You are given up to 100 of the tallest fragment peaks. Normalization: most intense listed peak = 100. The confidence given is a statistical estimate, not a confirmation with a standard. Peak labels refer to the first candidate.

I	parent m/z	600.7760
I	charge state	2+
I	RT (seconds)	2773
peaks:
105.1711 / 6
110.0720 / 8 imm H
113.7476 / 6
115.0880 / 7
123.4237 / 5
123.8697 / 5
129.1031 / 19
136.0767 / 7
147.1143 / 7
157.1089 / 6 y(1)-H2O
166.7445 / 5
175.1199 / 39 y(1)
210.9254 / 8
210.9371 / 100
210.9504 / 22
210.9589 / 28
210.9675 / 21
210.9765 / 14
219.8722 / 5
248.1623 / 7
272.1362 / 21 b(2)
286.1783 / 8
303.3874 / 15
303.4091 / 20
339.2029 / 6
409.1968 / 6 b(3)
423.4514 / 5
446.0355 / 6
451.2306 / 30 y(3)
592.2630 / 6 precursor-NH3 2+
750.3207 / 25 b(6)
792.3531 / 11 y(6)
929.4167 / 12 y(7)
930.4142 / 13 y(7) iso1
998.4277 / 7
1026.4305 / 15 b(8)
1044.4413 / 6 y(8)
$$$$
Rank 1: RDHPEDFER, 99%
Mods: none
Elemental formula: C50H73N17O18
Matched intensity: 37%
Backbone bonds with an ion: 5 of 8
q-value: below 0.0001
Order not shown by the fragments: P4-D6, F7-E8

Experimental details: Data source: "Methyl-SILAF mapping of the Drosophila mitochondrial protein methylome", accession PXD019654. Origin (species): Drosophila melanogaster. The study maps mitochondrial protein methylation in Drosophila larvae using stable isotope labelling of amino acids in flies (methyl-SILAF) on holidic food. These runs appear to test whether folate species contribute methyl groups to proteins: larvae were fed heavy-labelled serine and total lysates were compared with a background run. Peptides were generated by digestion with trypsin. The peptide ions were fragmented by HCD.